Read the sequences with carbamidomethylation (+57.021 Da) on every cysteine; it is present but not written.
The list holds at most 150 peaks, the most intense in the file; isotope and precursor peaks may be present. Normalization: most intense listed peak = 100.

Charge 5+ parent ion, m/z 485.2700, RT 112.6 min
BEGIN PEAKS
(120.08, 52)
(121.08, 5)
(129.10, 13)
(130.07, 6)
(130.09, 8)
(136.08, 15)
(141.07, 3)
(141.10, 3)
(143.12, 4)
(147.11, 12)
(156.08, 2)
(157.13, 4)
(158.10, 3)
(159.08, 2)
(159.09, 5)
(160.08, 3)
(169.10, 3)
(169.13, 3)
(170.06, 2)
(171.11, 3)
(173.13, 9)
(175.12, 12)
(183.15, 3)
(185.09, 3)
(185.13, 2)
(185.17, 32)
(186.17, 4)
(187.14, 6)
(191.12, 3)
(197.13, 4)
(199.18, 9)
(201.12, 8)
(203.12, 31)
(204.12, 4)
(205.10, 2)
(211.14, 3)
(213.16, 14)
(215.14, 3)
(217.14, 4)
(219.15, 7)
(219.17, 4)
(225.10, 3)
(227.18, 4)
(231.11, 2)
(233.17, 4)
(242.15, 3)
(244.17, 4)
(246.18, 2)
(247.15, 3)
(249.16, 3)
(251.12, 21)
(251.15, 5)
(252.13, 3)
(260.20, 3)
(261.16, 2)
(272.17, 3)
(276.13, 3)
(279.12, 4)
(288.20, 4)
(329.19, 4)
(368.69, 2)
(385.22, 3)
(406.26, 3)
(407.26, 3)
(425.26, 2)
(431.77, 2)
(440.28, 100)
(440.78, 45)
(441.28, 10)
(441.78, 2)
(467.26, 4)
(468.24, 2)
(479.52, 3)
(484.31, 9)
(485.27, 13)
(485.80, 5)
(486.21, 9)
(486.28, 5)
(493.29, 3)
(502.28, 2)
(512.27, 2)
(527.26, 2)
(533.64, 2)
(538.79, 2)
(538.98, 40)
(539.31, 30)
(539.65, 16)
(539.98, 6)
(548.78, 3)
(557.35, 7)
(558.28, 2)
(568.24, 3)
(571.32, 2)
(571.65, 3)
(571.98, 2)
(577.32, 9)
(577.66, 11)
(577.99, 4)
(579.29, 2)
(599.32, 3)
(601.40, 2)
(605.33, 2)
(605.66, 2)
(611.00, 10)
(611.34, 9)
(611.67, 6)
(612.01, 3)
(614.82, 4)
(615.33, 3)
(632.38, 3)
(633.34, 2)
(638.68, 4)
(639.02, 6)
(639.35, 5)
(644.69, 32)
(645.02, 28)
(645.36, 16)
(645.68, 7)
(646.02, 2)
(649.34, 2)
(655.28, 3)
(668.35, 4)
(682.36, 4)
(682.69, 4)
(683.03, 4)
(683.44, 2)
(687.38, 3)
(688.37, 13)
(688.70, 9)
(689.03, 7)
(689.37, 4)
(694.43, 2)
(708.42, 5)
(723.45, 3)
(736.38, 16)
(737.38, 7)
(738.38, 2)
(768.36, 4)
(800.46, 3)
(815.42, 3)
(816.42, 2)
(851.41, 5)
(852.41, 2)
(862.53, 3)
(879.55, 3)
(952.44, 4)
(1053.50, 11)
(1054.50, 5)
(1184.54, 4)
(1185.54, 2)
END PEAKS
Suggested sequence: IVFMTTNHVDRLDPALIRPGR via the M+1 peak, high
Modified residues: none
Chemical formula: C107H177N33O29S
Explained intensity: 36%
Bond coverage: 7 of 20
From protein: Mitochondrial chaperone BCS1 (BCS1L, Q9Y276)
Residues: 326-346
Precursor neutral mass: 2421.314 Da (M+1 peak)
Residues whose order the peaks leave open: I1-V2, F3-N7, V9-D10, R11-D13, P14-R18, P19-G20
Ions assigned:
- immonium F, 120.08
- immonium F isotope, 121.08
- y1-17, 158.10
- y1, 175.12
- a2, 185.17
- a2 isotope, 186.17
- b2, 213.16
- y3, 329.19
- y8-17^2+, 431.77
- y8^2+, 440.28
- y8^2+ isotope, 440.78
- y8^2+ 2nd isotope, 441.28
- y8^2+ 3rd isotope, 441.78
- y13^3+, 493.29
- y14^3+, 538.98
- y14^3+ isotope, 539.31
- y14^3+ 2nd isotope, 539.65
- y14^3+ 3rd isotope, 539.98
- y11^2+, 632.38
- y8-17, 862.53
- y8, 879.55

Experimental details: Sample source (organism): Homo sapiens. Experimental condition: run type: fraction series; strain: HEK293; material: cells; dose: 250 µg peptide; fraction: 06. Enzymatic digestion was performed using trypsin. Spectra were acquired by HCD fragmentation.